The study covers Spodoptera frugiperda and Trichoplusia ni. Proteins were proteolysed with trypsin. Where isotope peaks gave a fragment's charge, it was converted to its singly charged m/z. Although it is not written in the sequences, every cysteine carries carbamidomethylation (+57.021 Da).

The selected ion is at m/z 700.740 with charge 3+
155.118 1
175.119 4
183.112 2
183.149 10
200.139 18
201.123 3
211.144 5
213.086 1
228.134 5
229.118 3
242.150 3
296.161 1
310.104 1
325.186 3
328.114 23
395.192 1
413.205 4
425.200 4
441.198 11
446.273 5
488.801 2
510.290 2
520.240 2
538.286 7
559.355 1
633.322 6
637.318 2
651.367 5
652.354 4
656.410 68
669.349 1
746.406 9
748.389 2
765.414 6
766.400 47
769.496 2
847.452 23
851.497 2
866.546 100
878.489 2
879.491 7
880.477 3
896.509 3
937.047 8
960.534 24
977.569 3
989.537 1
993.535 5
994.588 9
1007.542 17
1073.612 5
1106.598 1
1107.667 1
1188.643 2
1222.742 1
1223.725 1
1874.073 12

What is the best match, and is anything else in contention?
NLPPTELLDLQPLPISALR
Probability: 0.99

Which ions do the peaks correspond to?
y1+ = 175.12 | y4+ = 446.27 | y5+ = 559.36 | y6+ = 656.41 | y7+ = 769.50 | y8+ = 866.55 | y17++ = 937.05 | b2+ = 228.13 | b3+ = 325.19 | b7+ = 765.41 | b8+ = 878.49 | b9+ = 993.54 | b10+ = 1106.60 | y9-NH3+ = 977.57 | y9-H2O++ = 488.80 | b7-NH3+ = 748.39 | a2+ = 200.14 | int(IS-H2O) = 183.11 | int(LP-CO) = 183.15 | int(IS) = 201.12 | int(LP) = 211.14 | int(LD) = 229.12 | int(LQ) = 242.15 | int(PPT) = 296.16 | int(PPTE) = 425.20 | int(PPTEL) = 538.29 | int(PPTELL) = 651.37 | int(PTELLD) = 669.35

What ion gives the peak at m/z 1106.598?
At m/z 1106.598: b10+, corresponding to the first 10 residues (NLPPTELLDL), charge 1+.

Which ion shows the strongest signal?
The annotation at m/z 866.546 is y8+, which stands for the last 8 residues (PLPISALR), charge 1+.